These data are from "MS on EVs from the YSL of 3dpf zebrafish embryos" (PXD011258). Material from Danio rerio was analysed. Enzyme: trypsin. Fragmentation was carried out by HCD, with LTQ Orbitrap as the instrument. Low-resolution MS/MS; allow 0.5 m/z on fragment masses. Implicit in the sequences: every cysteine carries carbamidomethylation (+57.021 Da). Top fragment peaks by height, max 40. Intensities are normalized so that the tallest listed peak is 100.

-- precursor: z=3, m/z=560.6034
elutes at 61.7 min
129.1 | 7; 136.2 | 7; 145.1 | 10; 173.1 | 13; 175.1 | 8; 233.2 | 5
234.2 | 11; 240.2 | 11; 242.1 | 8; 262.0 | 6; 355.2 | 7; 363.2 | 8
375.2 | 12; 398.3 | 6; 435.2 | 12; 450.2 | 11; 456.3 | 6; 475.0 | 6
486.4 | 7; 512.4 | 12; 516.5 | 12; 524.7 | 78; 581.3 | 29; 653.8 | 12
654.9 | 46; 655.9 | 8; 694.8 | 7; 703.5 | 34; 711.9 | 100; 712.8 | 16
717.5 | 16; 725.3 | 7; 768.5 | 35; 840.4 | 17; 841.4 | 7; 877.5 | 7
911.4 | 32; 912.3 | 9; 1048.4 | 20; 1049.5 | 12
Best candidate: GSINFLHADCDKFR (prob. 0.99)
Monoisotopic mass: 1678.7886 Da
Precursor mass error: -0.1 ppm
Bond coverage: 9 of 13
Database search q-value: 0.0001
Neutral mass: 1678.788 Da
Residues whose order the peaks leave open: G1-S2, A8-D9, C10-D11, K12-F13
Peaks accounted for:
ion	m/z
y11^2	711.9
y8^2	524.7
y10^2	654.9
y12^2	768.5
y7	911.4
y9^2	581.3
y8	1048.4
y6 or b8	840.4
y8+i	1049.5
y3	450.2
b3-18	240.2
b2	145.1
y7+i	912.3
y1	175.1
y5^2	363.2
y5	725.3
b4-17	355.2
y7^2	456.3
y11^3	475.0